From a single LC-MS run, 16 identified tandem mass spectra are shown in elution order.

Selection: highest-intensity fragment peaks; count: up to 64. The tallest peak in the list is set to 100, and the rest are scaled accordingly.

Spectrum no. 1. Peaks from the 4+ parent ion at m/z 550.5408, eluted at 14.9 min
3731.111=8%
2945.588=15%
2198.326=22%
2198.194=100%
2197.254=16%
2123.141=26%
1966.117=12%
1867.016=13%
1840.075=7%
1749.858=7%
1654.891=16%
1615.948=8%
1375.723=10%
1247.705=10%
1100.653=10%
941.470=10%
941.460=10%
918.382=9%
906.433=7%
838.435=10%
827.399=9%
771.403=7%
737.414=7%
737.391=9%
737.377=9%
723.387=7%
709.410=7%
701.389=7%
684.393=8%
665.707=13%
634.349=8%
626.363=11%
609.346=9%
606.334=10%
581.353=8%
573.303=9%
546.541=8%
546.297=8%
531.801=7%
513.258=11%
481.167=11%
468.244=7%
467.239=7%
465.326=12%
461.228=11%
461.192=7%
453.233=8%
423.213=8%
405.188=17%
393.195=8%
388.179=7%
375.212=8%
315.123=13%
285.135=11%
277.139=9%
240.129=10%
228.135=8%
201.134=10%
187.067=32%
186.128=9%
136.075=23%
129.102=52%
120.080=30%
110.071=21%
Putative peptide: TEKKHFFINICHRVLQEG (prob. 0.90)
Explained peaks:
y6 701.389
y7 838.435
y8 941.460
b6 771.403
b9 2+ 573.303
b13 1654.891
b15 1867.016
b16 3+ 665.707
y2-H2O 187.067
y3-H2O 315.123
y6-NH3 684.393
b5-H2O 606.334
p-NH3 4+ 546.297
imm. H 110.071
imm. F 120.080
p-NH3 4+ isotope 546.541

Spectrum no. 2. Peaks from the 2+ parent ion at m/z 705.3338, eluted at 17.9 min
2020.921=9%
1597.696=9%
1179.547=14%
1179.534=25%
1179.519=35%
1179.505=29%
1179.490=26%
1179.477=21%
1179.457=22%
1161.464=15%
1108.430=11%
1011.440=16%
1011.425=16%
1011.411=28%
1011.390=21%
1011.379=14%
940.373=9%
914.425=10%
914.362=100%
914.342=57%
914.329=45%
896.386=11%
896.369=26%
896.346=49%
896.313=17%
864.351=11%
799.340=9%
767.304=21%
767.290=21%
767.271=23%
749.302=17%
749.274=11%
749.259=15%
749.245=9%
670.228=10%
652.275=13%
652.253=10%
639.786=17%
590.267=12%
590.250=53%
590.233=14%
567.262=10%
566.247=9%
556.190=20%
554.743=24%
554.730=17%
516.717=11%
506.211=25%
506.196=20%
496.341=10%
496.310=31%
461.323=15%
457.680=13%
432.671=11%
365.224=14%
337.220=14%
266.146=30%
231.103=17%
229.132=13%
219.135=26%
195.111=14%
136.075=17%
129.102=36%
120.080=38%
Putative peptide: FPNHACEDPPAVL (prob. 0.99)
Explained peaks:
y5 496.310
y9 914.425
b5 567.262
b7 799.340
b8 914.342
b8 2+ 457.680
b9 1011.390
b9 2+ 506.196
b10 1108.430
b10 2+ 554.730
b11 1179.490
b11 2+ 590.250
b12 2+ 639.786
y9-H2O 896.386
b6-H2O 652.275
b8-H2O 896.346
b11-H2O 1161.464
internal PPA 266.146
internal PNHACE 652.253
imm. F 120.080

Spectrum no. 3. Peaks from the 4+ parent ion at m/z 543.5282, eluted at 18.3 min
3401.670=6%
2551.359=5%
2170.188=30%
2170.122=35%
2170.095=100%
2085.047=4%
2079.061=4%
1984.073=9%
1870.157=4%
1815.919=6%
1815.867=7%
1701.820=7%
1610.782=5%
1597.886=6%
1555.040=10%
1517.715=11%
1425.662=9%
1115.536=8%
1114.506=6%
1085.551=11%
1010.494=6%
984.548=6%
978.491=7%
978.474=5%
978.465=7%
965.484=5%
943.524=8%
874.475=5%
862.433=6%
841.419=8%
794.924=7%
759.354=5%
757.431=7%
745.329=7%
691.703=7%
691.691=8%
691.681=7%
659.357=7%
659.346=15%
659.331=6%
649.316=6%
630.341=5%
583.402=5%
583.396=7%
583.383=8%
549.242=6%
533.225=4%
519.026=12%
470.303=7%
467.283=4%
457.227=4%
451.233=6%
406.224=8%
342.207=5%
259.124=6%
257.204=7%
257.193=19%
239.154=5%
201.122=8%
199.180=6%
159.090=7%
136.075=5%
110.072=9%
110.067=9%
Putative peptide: KLLDIACWIHHKYNSDKS (prob. 0.90)
Explained peaks:
y7 841.419
y8 978.465
y9 1115.536
y12 1517.715
y12 2+ 759.354
y14 1701.820
y16 2+ 965.484
b4 470.303
b5 583.383
b7 757.431
b8 943.524
y5-NH3 533.225
imm. H 110.072
imm. Y 136.075
imm. W 159.090

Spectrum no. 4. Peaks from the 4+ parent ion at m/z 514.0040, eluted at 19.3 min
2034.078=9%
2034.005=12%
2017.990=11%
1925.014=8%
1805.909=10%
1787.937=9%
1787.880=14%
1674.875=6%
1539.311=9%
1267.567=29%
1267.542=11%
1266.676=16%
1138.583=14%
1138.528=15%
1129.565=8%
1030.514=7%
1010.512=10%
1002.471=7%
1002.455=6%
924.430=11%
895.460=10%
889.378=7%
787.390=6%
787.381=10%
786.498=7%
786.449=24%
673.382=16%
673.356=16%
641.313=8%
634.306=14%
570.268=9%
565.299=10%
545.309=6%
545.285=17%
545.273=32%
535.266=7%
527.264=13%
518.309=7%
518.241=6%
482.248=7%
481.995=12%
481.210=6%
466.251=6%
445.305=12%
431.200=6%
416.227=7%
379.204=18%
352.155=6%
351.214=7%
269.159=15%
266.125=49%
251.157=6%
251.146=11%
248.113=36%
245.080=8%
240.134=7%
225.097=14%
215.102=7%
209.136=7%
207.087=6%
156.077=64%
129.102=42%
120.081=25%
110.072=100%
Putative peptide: GAHLSSFSHVDEIKEFLH (prob. 0.90)
Explained peaks:
y1 156.077
y2 269.159
y3 416.227
y4 545.273
y5 673.356
y6 786.449
y8 1030.514
y9 1129.565
y9 2+ 565.299
y10 1266.676
y14 1674.875
y15 1787.880
y16 1925.014
y16 4+ 481.995
b3 266.125
b4 379.204
b5 466.251
b8 787.381
b9 924.430
b11 1138.528
b12 1267.567
b12 2+ 634.306
y2-H2O 251.146
y4-H2O 527.264
b3-H2O 248.113
b6-H2O 535.266
a4 351.214
internal SH-H2O 207.087
internal VD 215.102
internal SH 225.097
internal DE 245.080
internal HVDE 481.210
imm. H 110.072
imm. F 120.081
y16 4+ isotope 482.248

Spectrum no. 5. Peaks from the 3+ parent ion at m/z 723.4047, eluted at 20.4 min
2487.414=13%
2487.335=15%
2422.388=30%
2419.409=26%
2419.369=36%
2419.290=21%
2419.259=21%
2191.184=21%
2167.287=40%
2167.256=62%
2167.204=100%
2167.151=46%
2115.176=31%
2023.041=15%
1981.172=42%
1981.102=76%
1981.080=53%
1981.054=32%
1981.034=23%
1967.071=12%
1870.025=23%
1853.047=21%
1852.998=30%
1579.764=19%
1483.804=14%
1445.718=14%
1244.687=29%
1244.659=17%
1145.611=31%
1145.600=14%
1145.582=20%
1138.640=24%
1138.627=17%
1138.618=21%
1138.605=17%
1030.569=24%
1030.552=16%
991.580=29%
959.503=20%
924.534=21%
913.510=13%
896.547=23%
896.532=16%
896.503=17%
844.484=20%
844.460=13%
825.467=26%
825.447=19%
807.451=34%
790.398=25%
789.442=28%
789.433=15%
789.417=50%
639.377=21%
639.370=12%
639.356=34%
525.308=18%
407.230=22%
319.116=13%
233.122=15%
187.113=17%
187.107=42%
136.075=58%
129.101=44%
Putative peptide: RVPTANVSVVDLTCRLEKPA (prob. 0.90)
Explained peaks:
y2 187.107
y9 1030.569
y10 1145.600
y11 1244.659
b5 525.308
b6 639.356
b8 825.467
b9 924.534
b11 1138.618
b8-H2O 807.451
a9 896.532

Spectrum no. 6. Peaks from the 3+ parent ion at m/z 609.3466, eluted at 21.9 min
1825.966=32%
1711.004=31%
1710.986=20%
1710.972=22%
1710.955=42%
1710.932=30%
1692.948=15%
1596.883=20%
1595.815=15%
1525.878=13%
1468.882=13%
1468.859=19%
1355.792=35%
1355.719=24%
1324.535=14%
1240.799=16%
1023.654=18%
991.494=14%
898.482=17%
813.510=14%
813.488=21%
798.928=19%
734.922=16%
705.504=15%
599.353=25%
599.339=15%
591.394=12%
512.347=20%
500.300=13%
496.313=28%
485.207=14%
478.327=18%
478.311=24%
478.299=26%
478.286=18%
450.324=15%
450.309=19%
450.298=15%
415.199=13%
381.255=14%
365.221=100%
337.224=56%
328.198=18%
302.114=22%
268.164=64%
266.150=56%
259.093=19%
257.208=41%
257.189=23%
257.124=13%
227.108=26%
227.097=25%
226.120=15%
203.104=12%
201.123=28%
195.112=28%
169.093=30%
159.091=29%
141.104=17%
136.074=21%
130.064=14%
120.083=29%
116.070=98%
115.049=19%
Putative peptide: VTKGNVTIKIWDIGGQP (prob. 0.99)
Explained peaks:
y1 116.070
b2 201.123
b6 599.353
b8 813.488
b12 1355.792
b13 1468.859
b13 2+ 734.922
b14 1525.878
b16 1710.955
y2-H2O 226.120
y2-NH3 227.108
b16-H2O 1692.948
internal IWD 415.199
imm. W 159.091

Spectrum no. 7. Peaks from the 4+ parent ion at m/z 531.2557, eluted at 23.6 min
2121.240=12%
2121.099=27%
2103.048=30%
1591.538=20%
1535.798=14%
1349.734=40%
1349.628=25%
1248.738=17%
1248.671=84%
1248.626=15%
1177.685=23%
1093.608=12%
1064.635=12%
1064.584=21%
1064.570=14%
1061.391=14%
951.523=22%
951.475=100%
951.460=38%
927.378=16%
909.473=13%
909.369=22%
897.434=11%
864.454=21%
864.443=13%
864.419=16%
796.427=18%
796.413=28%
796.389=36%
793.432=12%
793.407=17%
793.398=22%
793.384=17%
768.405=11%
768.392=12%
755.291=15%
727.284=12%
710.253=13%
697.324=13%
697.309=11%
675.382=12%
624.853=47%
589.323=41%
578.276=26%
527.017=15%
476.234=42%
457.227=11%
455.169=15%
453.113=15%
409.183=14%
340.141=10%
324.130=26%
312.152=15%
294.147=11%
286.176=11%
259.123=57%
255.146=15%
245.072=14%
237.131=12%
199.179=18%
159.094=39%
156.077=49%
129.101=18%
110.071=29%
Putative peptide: EDLDNWTALISASKEGHVH (prob. 0.90)
Explained peaks:
y1 156.077
y2 255.146
y5 578.276
y7 793.398
y8 864.443
y9 951.460
y9 2+ 476.234
y10 1064.570
y11 2+ 589.323
y12 1248.671
y12 2+ 624.853
y13 1349.734
y13 2+ 675.382
y14 1535.798
y14 2+ 768.405
b2 245.072
y2-H2O 237.131
b3-H2O 340.141
b4-H2O 455.169
b6-H2O 755.291
b8-H2O 927.378
p-NH3 4+ 527.017
internal TAL 286.176
internal EGH 324.130
imm. H 110.071
imm. W 159.094

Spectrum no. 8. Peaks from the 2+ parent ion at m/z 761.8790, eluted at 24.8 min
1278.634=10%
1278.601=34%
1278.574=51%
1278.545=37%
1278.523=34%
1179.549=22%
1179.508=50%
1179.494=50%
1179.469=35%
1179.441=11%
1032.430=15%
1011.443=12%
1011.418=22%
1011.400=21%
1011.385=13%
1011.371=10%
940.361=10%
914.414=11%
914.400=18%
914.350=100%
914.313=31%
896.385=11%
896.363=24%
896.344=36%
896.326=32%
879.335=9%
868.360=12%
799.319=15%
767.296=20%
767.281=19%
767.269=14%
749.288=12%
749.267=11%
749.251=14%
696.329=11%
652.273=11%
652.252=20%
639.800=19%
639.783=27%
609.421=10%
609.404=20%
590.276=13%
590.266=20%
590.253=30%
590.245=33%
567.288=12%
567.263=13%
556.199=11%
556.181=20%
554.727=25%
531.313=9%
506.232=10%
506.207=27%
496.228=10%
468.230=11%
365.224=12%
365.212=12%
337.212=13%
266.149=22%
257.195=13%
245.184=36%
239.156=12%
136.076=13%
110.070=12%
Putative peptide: FPNHACEDPPAVLL (prob. 0.99)
Explained peaks:
y2 245.184
y6 609.404
y12 1278.601
y12 2+ 639.800
b4 496.228
b5 567.263
b7 799.319
b8 914.350
b9 1011.400
b9 2+ 506.207
b10 2+ 554.727
b11 1179.494
b11 2+ 590.245
b12 1278.545
b12 2+ 639.783
b13 2+ 696.329
b6-H2O 652.273
b8-H2O 896.344
a4 468.230
internal PPA 266.149
internal PPAV 365.212
internal PNHACE 652.252
imm. H 110.070

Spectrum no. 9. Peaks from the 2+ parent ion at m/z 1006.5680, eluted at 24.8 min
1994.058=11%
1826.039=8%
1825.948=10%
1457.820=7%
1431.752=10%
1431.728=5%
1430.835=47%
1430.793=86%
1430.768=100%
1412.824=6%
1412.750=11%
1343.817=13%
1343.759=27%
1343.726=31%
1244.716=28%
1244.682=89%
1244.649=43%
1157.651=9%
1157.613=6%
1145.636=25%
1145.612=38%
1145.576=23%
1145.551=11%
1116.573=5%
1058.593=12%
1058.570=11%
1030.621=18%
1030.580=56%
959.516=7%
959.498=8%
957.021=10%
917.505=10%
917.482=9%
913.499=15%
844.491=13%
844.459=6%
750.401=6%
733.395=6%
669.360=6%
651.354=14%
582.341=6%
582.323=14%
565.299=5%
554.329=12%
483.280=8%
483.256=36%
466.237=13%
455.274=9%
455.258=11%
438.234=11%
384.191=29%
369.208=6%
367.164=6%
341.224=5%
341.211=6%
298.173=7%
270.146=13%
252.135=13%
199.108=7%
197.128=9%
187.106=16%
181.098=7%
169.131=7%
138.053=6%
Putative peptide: VPTANVSVVDLTCRLEKPA (prob. 0.99)
Explained peaks:
y2 187.106
y8 917.482
y9 1030.580
y10 1145.612
y11 1244.682
y12 1343.726
y13 1430.768
y18 2+ 957.021
b2 197.128
b3 298.173
b4 369.208
b5 483.256
b6 582.323
b7 669.360
b17 1825.948
b17 2+ 913.499
y13-H2O 1412.750
b5-NH3 466.237
b6-NH3 565.299
b7-H2O 651.354
b8-H2O 750.401
a2 169.131
a5 455.258
a6 554.329
internal PT-H2O 181.098
internal PT 199.108
internal PTA-H2O 252.135
internal PTA 270.146
internal PTAN 384.191

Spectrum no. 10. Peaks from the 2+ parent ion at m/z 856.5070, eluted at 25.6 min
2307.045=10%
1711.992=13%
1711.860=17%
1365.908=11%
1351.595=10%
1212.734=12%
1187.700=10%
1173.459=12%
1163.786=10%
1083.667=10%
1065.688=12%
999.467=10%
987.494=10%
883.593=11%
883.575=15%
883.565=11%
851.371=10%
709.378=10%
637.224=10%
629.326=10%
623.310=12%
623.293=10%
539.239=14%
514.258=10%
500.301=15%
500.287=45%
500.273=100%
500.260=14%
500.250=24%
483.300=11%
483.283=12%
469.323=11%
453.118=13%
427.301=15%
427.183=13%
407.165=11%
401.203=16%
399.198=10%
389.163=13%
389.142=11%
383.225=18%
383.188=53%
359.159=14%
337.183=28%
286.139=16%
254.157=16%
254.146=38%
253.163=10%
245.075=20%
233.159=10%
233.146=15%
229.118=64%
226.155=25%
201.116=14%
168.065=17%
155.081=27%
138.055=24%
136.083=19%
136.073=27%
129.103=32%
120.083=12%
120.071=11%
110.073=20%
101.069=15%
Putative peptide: IVKQITSISIEPGVEV (prob. 0.90)
Explained peaks:
y5 500.273
y6 629.326
b4 469.323
b8 883.565
b10 1083.667
b11 1212.734
y2-H2O 229.118
b10-H2O 1065.688
p 1711.992
imm. Q 101.069

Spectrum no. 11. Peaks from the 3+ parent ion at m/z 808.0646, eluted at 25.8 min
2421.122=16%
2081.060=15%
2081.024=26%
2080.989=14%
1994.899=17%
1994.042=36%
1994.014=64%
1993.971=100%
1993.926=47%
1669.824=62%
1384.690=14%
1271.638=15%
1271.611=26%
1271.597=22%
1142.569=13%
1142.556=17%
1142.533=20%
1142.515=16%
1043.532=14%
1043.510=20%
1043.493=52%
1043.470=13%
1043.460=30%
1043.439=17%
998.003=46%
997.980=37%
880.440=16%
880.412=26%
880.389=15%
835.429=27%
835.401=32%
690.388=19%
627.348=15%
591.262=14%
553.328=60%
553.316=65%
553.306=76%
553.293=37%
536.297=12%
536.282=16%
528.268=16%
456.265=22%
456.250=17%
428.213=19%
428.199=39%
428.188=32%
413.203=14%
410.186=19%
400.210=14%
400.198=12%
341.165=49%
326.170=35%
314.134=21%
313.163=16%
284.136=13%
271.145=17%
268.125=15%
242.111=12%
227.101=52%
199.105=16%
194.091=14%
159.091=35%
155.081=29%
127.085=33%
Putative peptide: GPWSPEVPSTLEVYSCHPPRSP (prob. 0.99)
Explained peaks:
y4 456.250
y5 553.306
y6 690.388
y8 880.412
y9 1043.470
y10 1142.533
y11 1271.597
y12 1384.690
y15 1669.824
y15 2+ 835.401
y18 1994.899
y18 2+ 997.980
b2 155.081
b3 341.165
b4 428.188
y5-NH3 536.282
b4-H2O 410.186
a2 127.085
a3 313.163
a4 400.198
internal SPE 314.134
internal PEV 326.170
internal SPEV 413.203
internal PSTLE 528.268
imm. W 159.091

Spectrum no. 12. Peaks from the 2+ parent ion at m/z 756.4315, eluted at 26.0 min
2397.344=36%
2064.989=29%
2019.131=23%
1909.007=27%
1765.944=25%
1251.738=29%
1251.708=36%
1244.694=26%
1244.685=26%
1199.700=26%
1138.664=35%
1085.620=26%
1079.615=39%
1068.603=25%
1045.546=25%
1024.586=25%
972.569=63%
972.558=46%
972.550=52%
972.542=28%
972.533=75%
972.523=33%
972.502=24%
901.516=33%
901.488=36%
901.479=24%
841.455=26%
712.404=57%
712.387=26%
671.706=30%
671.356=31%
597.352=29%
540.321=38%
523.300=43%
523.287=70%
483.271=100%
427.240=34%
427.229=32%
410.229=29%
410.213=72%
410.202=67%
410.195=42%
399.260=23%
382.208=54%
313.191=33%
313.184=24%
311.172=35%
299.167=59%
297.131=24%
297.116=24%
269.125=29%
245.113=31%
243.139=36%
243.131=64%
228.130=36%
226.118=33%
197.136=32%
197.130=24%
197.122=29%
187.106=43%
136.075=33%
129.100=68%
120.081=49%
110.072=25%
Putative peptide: GALANIAVDKANLEI (prob. 0.99)
Explained peaks:
y8 901.488
y9 972.533
y10 1085.620
y11 1199.700
b4 313.184
b5 427.229
b6 540.321
b11 1024.586
b12 1138.664
b13 1251.708
y2-H2O 243.131
y10-NH3 1068.603
b5-NH3 410.202
b6-NH3 523.287
internal LAN 299.167

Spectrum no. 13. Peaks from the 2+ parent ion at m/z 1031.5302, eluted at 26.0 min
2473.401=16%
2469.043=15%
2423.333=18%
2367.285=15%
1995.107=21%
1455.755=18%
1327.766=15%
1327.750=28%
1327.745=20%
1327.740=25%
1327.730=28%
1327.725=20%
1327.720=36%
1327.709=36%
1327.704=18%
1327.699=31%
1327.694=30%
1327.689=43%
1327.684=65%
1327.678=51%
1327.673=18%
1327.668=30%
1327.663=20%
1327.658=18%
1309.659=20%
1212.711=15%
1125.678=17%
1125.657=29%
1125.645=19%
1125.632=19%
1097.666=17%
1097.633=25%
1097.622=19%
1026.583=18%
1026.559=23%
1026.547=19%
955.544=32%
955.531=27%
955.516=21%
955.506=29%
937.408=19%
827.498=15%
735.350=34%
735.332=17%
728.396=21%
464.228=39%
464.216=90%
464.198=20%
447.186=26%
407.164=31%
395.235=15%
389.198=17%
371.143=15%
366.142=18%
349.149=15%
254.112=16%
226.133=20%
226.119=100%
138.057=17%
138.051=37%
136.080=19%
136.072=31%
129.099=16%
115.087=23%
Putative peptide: ERLSELVQAVSDPSSPQYG (prob. 0.90)
Explained peaks:
y4 464.216
y7 735.332
b6 728.396
b8 955.516
b9 1026.559
b10 1125.632
b12 1327.684
y3-H2O 349.149
y4-NH3 447.186
b12-H2O 1309.659
a10 1097.633

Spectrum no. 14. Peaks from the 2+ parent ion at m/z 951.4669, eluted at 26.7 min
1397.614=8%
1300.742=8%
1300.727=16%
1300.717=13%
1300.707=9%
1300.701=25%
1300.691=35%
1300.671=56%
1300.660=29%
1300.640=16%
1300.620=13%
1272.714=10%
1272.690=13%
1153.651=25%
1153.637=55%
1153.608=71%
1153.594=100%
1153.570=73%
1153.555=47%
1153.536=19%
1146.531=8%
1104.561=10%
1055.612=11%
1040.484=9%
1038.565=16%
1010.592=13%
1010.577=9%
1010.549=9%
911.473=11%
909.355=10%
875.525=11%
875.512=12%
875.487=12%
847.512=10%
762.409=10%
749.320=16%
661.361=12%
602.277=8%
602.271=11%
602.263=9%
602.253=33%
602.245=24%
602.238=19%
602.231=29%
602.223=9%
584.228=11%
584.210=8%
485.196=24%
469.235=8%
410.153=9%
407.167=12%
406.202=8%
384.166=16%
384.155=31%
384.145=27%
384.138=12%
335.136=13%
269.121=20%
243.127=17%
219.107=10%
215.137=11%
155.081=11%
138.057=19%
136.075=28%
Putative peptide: LEYVRTLYDFPGNDAE (prob. 0.99)
Explained peaks:
y6 602.245
y7 749.320
y12 1397.614
b2 243.127
b3 406.202
b5 661.361
b6 762.409
b7 875.487
b8 1038.565
b9 1153.594
b10 1300.660
y6-H2O 584.228
a2 215.137
a7 847.512
a8 1010.577
internal PGN 269.121
internal PGND 384.155
imm. Y 136.075

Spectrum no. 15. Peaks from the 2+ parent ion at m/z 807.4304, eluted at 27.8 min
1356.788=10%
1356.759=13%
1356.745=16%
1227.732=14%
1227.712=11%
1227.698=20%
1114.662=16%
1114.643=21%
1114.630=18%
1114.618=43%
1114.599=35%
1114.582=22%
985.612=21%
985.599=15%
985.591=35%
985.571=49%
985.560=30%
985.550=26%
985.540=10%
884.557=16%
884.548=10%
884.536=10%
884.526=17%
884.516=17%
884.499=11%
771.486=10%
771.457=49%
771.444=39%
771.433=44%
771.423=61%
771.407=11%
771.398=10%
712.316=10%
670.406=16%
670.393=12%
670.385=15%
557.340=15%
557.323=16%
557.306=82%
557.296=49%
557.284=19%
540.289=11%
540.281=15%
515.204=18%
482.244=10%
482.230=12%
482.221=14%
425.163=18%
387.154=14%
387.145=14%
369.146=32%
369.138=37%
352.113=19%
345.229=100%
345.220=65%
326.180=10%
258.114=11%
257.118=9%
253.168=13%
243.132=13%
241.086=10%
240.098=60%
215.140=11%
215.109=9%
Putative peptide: EQELETITIPDLRG (prob. 0.99)
Explained peaks:
y3 345.220
y5 557.306
y6 670.385
y7 771.433
y8 884.516
y9 985.571
y10 1114.618
y11 1227.698
y12 1356.745
b2 258.114
b3 387.154
y2-NH3 215.109
y5-NH3 540.281
b2-H2O 240.098
b2-NH3 241.086
b3-H2O 369.138
b4-H2O 482.221
b6-H2O 712.316

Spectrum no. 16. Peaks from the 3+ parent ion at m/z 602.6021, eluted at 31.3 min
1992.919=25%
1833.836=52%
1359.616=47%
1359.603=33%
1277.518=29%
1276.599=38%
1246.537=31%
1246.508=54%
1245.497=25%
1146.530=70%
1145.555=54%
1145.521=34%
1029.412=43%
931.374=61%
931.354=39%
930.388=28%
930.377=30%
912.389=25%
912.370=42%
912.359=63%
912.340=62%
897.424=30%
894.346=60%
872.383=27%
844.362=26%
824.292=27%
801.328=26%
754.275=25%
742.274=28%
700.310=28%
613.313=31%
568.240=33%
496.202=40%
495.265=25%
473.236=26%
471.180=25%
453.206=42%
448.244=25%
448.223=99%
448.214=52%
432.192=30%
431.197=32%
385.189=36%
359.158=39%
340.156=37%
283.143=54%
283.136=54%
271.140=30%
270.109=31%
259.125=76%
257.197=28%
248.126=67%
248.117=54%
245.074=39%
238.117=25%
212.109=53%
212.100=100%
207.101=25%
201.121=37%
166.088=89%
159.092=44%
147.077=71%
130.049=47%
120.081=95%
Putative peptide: APPEEDCTSVTDLPNAF (prob. 0.90)
Explained peaks:
y1 166.088
y4 448.223
b7 742.274
b9 930.377
b10 1029.412
b12 1245.497
y4-NH3 431.197
b9-H2O 912.340
imm. F 120.081

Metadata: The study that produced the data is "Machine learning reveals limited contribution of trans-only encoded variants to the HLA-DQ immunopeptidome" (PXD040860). The sample under study is from Homo sapiens. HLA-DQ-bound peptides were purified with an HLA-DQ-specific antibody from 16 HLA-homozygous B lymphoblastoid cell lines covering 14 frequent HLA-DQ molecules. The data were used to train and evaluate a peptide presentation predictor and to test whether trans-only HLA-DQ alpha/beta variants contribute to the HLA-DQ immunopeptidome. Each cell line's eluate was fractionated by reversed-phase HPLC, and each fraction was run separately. A protease was not used on the sample before the peptides were measured. These spectra were measured on TripleTOF 5600.